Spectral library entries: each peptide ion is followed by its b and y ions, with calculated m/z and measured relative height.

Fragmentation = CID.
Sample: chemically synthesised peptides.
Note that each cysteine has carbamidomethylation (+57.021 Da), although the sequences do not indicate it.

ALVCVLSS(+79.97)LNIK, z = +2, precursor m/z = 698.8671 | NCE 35
260.197,18 <y2>
284.197,10 <b3>
371.181,6 <y6²⁺>
374.240,24 <y3>
427.723,7 <y7²⁺>
444.228,19 <b4>
477.257,8 <y8²⁺>
487.324,11 <y4>
543.296,52 <b5>
557.272,47 <y9²⁺>
606.807,51 <y10²⁺>
654.322,57 <y5>
656.380,100 <b6>
663.349,15 <y11²⁺>
741.354,46 <y6>
743.412,16 <b7>
854.438,55 <y7>
910.410,6 <b8>
953.507,38 <y8>
1023.494,2 <b9>
1113.537,22 <y9>
1137.537,22 <b10>
1212.606,30 <y10>
1250.621,33 <b11>

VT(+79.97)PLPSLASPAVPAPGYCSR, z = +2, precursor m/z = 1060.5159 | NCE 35
422.182,2 <y3>
491.227,3 <b4>
585.245,1 <y4>
666.822,2 <y13²⁺>
723.364,4 <y14²⁺>
739.319,24 <y6>
788.395,1 <b7>
810.356,2 <y7>
815.406,18 <y16²⁺>
907.409,100 <y8>
920.475,23 <y18²⁺>
946.465,2 <b9>
1006.477,8 <y9>
1010.982,1 <y19²⁺>
1043.517,5 <b10>
1077.515,1 <y10>
1114.554,1 <b11>
1174.567,34 <y11>
1213.623,11 <b12>
1261.599,19 <y12>
1332.636,13 <y13>
1381.713,6 <b14>
1445.721,2 <y14>
1629.805,12 <y16>

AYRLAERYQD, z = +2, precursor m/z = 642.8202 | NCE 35
235.108,3 <b2>
262.103,2 <y2>
391.209,13 <b3>
425.167,3 <y3>
430.741,23 <b7²⁺>
447.719,2 <y7²⁺>
504.293,13 <b4>
512.272,8 <b8²⁺>
525.770,13 <y8²⁺>
575.330,11 <b5>
576.301,100 <b9²⁺>
581.268,24 <y4>
607.302,7 <y9²⁺>
704.373,30 <b6>
710.310,8 <y5>
781.348,18 <y6>
860.474,2 <b7>
894.432,31 <y7>

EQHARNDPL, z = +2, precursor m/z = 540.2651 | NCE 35
229.155,100 <y2>
258.108,5 <b2>
344.182,4 <y3>
395.167,8 <b3>
411.714,64 <y7²⁺>
426.191,19 <b7²⁺>
458.225,4 <y4>
466.204,24 <b4>
474.718,23 <b8²⁺>
475.744,12 <y8²⁺>
614.326,17 <y5>
622.306,3 <b5>
685.363,23 <y6>
736.349,4 <b6>
822.422,24 <y7>
851.375,71 <b7>

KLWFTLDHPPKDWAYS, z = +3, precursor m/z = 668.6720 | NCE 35
242.186,3 <b2>
269.113,13 <y2>
428.266,4 <b3>
482.232,55 <y8²⁺>
521.279,23 <b8²⁺>
526.230,3 <y4>
550.762,16 <y9²⁺>
569.806,8 <b9²⁺>
575.334,5 <b4>
608.275,1 <y10²⁺>
618.332,6 <b10²⁺>
641.257,16 <y5>
676.382,1 <b5>
682.380,4 <b11²⁺>
715.341,5 <y12²⁺>
739.893,17 <b12²⁺>
769.352,4 <y6>
789.466,25 <b6>
832.933,9 <b13²⁺>
866.404,13 <y7>
868.451,92 <b14²⁺>
881.915,87 <y14²⁺>
904.493,19 <b7>
938.457,100 <y15²⁺>
949.983,40 <b15²⁺>
963.457,27 <y8>
1041.552,31 <b8>
1100.516,2 <y9>

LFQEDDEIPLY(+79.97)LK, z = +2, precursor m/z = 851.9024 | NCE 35
261.160,2 <b2>
503.227,9 <y3>
518.261,3 <b4>
593.276,5 <y9²⁺>
616.311,3 <y4>
633.288,6 <b5>
657.797,4 <y10²⁺>
713.363,100 <y5>
721.826,16 <y11²⁺>
748.315,6 <b6>
795.360,12 <y12²⁺>
826.447,25 <y6>
877.357,9 <b7>
955.490,4 <y7>
990.441,37 <b8>
1070.517,9 <y8>
1087.494,2 <b9>
1185.544,8 <y9>
1200.578,5 <b10>
1314.587,6 <y10>
1442.645,2 <y11>
1443.608,7 <b11>
1556.692,4 <b12>

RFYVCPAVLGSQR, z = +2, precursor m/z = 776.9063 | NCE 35
412.200,7 <b6²⁺>
447.231,21 <y4>
467.240,14 <b3>
497.252,7 <b8²⁺>
543.790,36 <y10²⁺>
553.794,14 <b9²⁺>
560.315,29 <y5>
566.309,29 <b4>
659.383,7 <y6>
698.856,14 <y12²⁺>
726.339,64 <b5>
730.421,7 <y7>
827.473,86 <y8>
894.429,36 <b7>
987.504,57 <y9>
993.497,100 <b8>
1086.572,29 <y10>
1106.582,71 <b9>
1163.603,29 <b10>
1249.636,43 <y11>
1250.635,57 <b11>
1378.694,43 <b12>
1396.704,71 <y12>

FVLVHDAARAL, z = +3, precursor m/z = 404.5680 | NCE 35
247.144,10 <b2>
360.228,2 <b3>
377.204,6 <y7²⁺>
426.738,4 <y8²⁺>
427.232,2 <b8²⁺>
483.280,100 <y9²⁺>
501.314,2 <y5>
532.814,6 <y10²⁺>
540.801,3 <b10²⁺>
616.341,2 <y6>

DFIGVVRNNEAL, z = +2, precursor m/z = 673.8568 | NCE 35
203.139,3 <y2>
263.103,9 <b2>
332.182,1 <y3>
376.187,8 <b3>
433.208,10 <b4>
446.225,1 <y4>
451.248,2 <b8²⁺>
486.267,3 <y9²⁺>
508.270,3 <b9²⁺>
532.277,27 <b5>
542.809,30 <y10²⁺>
560.267,12 <y5>
572.791,39 <b10²⁺>
608.309,100 <b11²⁺>
616.343,9 <y11²⁺>
631.345,19 <b6>
716.369,24 <y6>
787.446,12 <b7>
815.437,43 <y7>
901.489,5 <b8>
914.505,7 <y8>
971.527,32 <y9>
1015.532,6 <b9>
1084.611,3 <y10>
1144.575,17 <b10>
1215.612,4 <b11>

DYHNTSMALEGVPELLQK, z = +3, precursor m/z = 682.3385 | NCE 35
275.171,1 <y2>
364.221,11 <y6²⁺>
388.255,1 <y3>
413.755,1 <y7²⁺>
460.682,1 <b8²⁺>
501.340,1 <y4>
506.787,1 <y9²⁺>
517.224,7 <b9²⁺>
563.329,2 <y10²⁺>
581.745,15 <b10²⁺>
610.256,20 <b11²⁺>
630.382,1 <y5>
659.790,100 <b12²⁺>
664.368,7 <y12²⁺>
727.435,76 <y6>
772.838,2 <b14²⁺>
826.503,3 <y7>
829.380,3 <b15²⁺>
883.525,12 <y8>
885.922,5 <b16²⁺>
920.357,2 <b8>
949.951,8 <b17²⁺>
1012.567,2 <y9>
1033.441,2 <b9>
1219.505,3 <b11>
1318.573,2 <b12>

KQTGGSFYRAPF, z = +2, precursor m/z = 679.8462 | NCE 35
257.161,6 <b2>
263.139,20 <y2>
334.176,5 <y3>
358.208,3 <b3>
400.708,2 <y6²⁺>
415.230,3 <b4>
435.211,2 <b8²⁺>
444.224,2 <y7²⁺>
472.251,5 <b5>
490.277,16 <y4>
513.262,10 <b9²⁺>
548.780,27 <b10²⁺>
551.769,3 <y10²⁺>
559.283,4 <b6>
597.307,27 <b11²⁺>
615.799,11 <y11²⁺>
653.341,29 <y5>
706.352,5 <b7>
800.409,17 <y6>
869.415,6 <b8>
887.441,12 <y7>
944.462,14 <y8>
1001.484,44 <y9>
1025.516,10 <b9>
1096.553,18 <b10>
1102.532,100 <y10>
1230.590,37 <y11>

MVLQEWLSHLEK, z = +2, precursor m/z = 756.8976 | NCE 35
231.116,7 <b2>
276.155,3 <y2>
344.200,6 <b3>
389.239,11 <y3>
472.259,4 <b4>
526.298,21 <y4>
562.781,3 <b9²⁺>
585.301,8 <y9²⁺>
601.301,10 <b5>
613.330,54 <y5>
641.843,100 <y10²⁺>
683.845,3 <b11²⁺>
691.377,15 <y11²⁺>
726.414,35 <y6>
787.381,8 <b6>
900.465,11 <b7>
912.494,56 <y7>
987.497,5 <b8>
1041.536,56 <y8>
1124.556,8 <b9>
1169.595,28 <y9>
1237.640,13 <b10>
1282.679,21 <y10>
1366.682,20 <b11>